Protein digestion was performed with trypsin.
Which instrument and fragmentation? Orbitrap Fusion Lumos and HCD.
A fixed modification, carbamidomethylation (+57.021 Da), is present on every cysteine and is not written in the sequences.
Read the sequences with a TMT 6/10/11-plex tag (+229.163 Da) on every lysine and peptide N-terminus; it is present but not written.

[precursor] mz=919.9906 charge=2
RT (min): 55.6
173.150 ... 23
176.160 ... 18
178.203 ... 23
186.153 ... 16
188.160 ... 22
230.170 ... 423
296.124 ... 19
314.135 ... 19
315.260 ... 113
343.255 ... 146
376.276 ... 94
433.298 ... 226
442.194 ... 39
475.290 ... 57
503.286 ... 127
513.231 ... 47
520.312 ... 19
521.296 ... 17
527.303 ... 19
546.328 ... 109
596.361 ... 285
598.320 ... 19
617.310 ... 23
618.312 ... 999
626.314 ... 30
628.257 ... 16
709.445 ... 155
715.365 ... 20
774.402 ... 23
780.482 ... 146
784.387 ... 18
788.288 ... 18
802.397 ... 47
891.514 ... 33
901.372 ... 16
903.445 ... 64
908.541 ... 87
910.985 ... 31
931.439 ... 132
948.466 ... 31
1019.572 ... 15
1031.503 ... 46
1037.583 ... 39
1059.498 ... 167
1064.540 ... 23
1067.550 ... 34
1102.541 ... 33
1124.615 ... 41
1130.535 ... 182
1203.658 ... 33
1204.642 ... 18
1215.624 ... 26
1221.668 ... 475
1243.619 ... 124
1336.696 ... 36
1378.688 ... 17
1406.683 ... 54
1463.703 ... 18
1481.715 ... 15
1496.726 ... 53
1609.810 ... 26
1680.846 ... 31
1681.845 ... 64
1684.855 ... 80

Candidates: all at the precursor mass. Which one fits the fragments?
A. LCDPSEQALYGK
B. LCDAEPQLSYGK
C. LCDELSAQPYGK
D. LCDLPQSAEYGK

A; LCDPSEQALYGK. In terms of matched b and y ions, the counts are 22 for A, 12 for B, 12 for C and 12 for D.

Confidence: 0.99
Fragment annotation:
618.312: b3
1221.668: y9
230.170: intact tag
596.361: y3
433.298: y2
1130.535: b8
1059.498: b7
709.445: y4
780.482: y5
343.255: b1
931.439: b6
503.286: b2
1243.619: b9
315.260: a1
376.276: y1
908.541: y6
903.445: a6
475.290: a2
1406.683: b10
1496.726: y11
802.397: b5
513.231: internal PSEQA
1031.503: a7
1124.615: y8
442.194: internal PSEQ
1037.583: y7
1336.696: y10
1102.541: a8
1203.658: y9-H2O
891.514: y6-NH3
910.985: parent-H2O 2+
626.314: internal PSEQAL
1215.624: a9
774.402: a5
715.365: b4
314.135: internal PSE
296.124: internal PSE-H2O
1463.703: b11
784.387: b5-H2O
1204.642: y9-NH3
1378.688: a10
1019.572: y7-H2O